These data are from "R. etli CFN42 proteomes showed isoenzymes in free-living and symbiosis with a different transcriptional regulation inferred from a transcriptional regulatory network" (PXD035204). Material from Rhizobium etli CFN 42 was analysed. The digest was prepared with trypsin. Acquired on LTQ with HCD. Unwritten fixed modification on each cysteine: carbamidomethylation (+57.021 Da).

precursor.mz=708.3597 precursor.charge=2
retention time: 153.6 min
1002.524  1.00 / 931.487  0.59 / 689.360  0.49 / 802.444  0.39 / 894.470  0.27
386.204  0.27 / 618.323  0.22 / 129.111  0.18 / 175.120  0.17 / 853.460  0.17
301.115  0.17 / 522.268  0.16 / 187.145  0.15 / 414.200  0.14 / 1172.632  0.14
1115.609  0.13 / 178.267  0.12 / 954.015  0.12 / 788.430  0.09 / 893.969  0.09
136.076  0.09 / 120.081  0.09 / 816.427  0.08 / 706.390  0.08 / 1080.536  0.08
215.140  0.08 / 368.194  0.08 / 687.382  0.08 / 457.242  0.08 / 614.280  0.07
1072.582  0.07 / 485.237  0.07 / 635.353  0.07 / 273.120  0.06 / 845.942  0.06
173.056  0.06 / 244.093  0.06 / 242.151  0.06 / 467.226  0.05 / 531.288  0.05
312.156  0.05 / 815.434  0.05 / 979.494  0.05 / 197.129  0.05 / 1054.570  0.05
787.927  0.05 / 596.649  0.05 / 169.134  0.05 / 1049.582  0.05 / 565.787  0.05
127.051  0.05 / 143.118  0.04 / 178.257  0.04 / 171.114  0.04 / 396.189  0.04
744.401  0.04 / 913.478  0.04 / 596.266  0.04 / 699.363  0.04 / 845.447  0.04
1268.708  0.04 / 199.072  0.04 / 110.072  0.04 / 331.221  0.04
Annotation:
m/z 143.118: internal-GL-CO
m/z 171.114: internal-GL
m/z 173.056: b2
m/z 175.120: y1
m/z 242.151: internal-AGL
m/z 244.093: b3
m/z 273.120: a4
m/z 301.115: b4
m/z 386.204: a5
m/z 396.189: b5-H2O
m/z 414.200: b5
m/z 457.242: y8-H2O++
m/z 467.226: b6-H2O
m/z 485.237: b6
m/z 531.288: y4
m/z 596.266: b7-H2O
m/z 614.280: b7
m/z 618.323: y5
m/z 689.360: y6
m/z 699.363: precursor-H2O++
m/z 802.444: y7
m/z 913.478: y8-H2O
m/z 931.487: y8
m/z 1002.524: y9
m/z 1115.609: y10
m/z 1172.632: y11
Rank 1: N[Deamidated]GAGLAEIASNLER - 99%
PTMs: deamidation on N1; Chemical formula: C58H98N18O23; Monoisotopic mass: 1414.7052 Da; Error: -0.3 ppm; Matched intensity: 60%; Bonds covered: 10 of 13; Protein: Endolytic murein transglycosylase (mltG, Q2KA87); Residues: 36-49; Measured neutral mass: 1414.705 Da; Stretches of unproven order: N1-G2, N11-E13